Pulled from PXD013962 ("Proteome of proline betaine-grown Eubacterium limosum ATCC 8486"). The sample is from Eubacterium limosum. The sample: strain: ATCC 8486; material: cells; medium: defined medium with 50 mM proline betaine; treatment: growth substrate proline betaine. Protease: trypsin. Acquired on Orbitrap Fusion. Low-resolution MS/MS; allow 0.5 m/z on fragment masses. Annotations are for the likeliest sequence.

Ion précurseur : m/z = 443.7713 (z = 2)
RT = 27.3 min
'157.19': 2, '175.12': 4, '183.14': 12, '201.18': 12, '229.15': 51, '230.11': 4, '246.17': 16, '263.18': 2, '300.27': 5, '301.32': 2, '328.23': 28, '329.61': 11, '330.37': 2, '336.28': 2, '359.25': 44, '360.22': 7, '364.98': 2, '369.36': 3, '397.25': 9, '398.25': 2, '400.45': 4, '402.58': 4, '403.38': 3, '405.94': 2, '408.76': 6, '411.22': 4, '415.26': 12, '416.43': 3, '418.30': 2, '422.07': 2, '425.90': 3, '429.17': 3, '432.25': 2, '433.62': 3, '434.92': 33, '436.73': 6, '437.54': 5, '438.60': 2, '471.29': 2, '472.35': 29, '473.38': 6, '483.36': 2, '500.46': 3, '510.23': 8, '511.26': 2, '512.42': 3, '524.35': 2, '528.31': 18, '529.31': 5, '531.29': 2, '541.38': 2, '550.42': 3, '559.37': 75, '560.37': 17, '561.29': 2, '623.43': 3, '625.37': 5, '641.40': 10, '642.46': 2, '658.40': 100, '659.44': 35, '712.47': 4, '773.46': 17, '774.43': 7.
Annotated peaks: 175.12 (y1), 246.17 (y2), 359.25 (y3), 472.35 (y4), 559.37 (y5), 658.40 (y6), 329.61 (y6++), 773.46 (y7), 229.15 (b2), 328.23 (b3), 415.26 (b4), 528.31 (b5), 641.40 (b6), 712.47 (b7), 157.19 (y1-H2O), 541.38 (y5-H2O), 397.25 (b4-H2O), 510.23 (b5-H2O), 623.43 (b6-H2O), 201.18 (a2), 300.27 (a3), 434.92 (prec-H2O++), 360.22 (y3 iso1), 398.25 (b4-H2O iso1), 416.43 (b4 iso1), 473.38 (y4 iso1), 511.26 (b5-H2O iso1), 529.31 (b5 iso1), 560.37 (y5 iso1), 642.46 (b6 iso1), 659.44 (y6 iso1), 774.43 (y7 iso1)
Assignment: IDVSLIAR
Posterior probability: 0.99
Modifications: none
Elemental formula: C39H71N11O12
Calculated mass: 885.5284 Da
Cleavages seen: 7 of 7
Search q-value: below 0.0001